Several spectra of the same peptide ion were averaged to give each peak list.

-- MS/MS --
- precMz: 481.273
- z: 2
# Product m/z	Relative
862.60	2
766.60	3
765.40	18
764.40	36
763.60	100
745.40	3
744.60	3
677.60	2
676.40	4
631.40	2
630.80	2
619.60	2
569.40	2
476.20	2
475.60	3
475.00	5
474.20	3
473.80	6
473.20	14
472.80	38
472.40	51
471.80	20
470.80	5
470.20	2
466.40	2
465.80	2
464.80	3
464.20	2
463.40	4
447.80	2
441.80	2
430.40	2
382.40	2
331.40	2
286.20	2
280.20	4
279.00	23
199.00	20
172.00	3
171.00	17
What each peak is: {"a2+": 171.00, "b2+": 199.00, "y3+": 331.40, "y4+": 430.40, "precursor-H2O++": 472.40, "b6+": 631.40, "y6+": 676.40, "y6+ 13C": 677.60, "b7+": 744.60, "y7-H2O+": 745.40, "y7+": 763.60, "y7+ 13C": 764.40}
Putative peptide: VVSDMVIAK, 0.99
Chemical formula: C42H76N10O13S | Explained intensity: 58% | Order taken from the database: D4-M5, A8-K9

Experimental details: This one is from Danio rerio. Fragmentation method: CID. Fragment tolerance: 0.5 m/z.